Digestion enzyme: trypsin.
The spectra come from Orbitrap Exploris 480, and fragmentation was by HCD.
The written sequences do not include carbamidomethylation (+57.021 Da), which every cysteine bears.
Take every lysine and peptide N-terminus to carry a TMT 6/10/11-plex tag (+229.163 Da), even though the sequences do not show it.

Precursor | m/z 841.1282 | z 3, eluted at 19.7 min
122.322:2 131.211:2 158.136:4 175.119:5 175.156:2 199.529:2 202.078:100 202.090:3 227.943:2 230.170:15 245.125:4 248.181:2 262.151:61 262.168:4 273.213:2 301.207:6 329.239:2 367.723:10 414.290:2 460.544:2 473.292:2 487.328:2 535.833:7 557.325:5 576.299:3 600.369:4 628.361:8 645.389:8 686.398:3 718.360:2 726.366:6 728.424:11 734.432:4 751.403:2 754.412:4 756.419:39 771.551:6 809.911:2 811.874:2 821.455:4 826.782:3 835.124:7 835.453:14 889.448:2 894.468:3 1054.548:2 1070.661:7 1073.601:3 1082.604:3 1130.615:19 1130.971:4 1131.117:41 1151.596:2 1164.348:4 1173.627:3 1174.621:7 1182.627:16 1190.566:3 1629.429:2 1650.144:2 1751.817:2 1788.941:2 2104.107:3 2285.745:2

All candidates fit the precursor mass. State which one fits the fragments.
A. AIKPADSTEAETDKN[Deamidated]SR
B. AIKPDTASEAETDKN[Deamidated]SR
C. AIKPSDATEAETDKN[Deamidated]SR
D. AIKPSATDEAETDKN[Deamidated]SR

Answer: C
b and y ions matched: 11 for A, 11 for B, 14 for C and 11 for D.

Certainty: 99%
Fragment matches: y1 (175.119); y2 (262.151); y4 (734.432); y4^2+ (367.723); y11^2+ (726.366); y15^2+ (1054.548); b1 (301.207); b2 (414.290); b3 (771.551); b6 (1070.661); b6^2+ (535.833); b9^2+ (686.398); b13^2+ (894.468); b15^2+ (1130.615); y2-17 (245.125); a1 (273.213); prec-18^3+ (835.124); prec-17^3+ (835.453); whole tag (230.170); b15^2+ M+1 (1131.117)